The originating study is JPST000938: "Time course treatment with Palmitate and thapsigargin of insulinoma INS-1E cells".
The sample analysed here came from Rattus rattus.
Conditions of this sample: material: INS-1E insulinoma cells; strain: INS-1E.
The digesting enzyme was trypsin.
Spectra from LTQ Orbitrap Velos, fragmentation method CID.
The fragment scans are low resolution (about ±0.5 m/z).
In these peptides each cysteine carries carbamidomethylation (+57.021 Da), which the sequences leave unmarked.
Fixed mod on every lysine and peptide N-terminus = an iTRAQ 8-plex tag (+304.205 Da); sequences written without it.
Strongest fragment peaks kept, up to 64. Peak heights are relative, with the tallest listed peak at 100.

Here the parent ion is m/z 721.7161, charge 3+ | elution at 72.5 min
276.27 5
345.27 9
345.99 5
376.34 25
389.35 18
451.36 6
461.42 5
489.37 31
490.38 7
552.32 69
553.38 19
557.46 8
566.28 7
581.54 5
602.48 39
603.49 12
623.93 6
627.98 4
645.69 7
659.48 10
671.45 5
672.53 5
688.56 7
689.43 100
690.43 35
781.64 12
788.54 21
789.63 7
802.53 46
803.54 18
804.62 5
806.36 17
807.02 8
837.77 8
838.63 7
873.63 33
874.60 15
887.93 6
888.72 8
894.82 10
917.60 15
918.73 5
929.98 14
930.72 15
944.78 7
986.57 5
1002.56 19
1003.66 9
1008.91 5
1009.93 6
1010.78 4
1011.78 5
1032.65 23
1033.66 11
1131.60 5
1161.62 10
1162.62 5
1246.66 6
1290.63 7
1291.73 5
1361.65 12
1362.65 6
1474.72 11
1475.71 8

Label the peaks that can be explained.
ion	m/z
y(2) +TR	276.27
y(3) +L	389.35
y(4) +Y	552.32
y(5) +H	689.43
y(5)(2+)	345.27
y(6) +L	802.53
y(7) +A	873.63
y(8) +E	1002.56
y(9) +E	1131.60
y(9)(2+)	566.28
y(10) +D	1246.66
y(10)(2+)	623.93
y(11)(2+) +E	688.56
y(13)(2+) +GE	781.64
y(15)(2+) +LL	894.82
b(1) +A	376.34
b(2) +L	489.37
b(3) +L	602.48
b(4) +G	659.48
b(5) +E	788.54
b(6) +E	917.60
b(7) +D	1032.65
b(8) +E	1161.62
b(8)(2+)	581.54
b(9) +E	1290.63
b(10) +A	1361.65
b(11) +L	1474.72
b(12)(2+) +H	806.36
b(13)(2+) +Y	887.93
b(14)(2+) +L	944.78
y(5)-H2O	671.45
y(9)-H2O(2+)	557.46
a(2)	461.42
b(2) 13C	490.38
y(4) 13C	553.38
b(3) 13C	603.49
y(5) 13C	690.43
b(5) 13C	789.63
y(6) 13C	803.54
y(7) 13C	874.60
b(6) 13C	918.73
y(8) 13C	1003.66
b(7) 13C	1033.66
b(8) 13C	1162.62
b(9) 13C	1291.73
b(10) 13C	1362.65
b(11) 13C	1475.71

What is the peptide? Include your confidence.
ALLGEEDEEALHYLTR
Confidence: high

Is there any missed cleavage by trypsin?
No missed cleavages.

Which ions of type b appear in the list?
b1, b2, b3, b4, b5, b6, b7, b8, b9, b10, b11, b12, b13 and b14.